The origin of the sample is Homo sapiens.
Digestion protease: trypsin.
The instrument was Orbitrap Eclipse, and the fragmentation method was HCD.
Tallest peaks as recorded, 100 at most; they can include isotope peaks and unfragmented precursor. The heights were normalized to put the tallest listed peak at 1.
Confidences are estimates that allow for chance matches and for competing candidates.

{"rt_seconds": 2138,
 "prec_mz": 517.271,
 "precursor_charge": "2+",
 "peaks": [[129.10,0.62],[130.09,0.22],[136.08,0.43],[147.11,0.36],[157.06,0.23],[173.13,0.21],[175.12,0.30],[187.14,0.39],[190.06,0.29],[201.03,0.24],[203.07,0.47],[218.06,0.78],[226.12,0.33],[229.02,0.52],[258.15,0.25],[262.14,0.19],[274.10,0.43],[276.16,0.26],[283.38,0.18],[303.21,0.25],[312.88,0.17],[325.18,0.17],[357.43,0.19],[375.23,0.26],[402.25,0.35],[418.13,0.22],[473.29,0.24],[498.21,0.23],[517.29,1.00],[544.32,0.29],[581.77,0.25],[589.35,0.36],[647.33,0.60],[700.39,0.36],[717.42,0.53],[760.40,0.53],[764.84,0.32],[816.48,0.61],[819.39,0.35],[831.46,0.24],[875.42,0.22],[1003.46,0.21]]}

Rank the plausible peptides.
GC[Carbamidomethyl]VQTLVEK, 99%

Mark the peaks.
129.10  y1-18
130.09  y1-17
147.11  y1
190.06  a2
218.06  b2
258.15  y2-18
276.16  y2
375.23  y3
589.35  y5
700.39  y6-17
717.42  y6
816.48  y7

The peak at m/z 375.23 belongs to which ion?
The peak at m/z 375.23 is assigned to y3, which represents the last 3 residues (VEK), charge 1+.

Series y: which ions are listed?
y1, y2, y3, y5, y6 and y7.

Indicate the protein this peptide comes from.
Transportin-3 (TNPO3, Q9Y5L0), residues 124 to 132.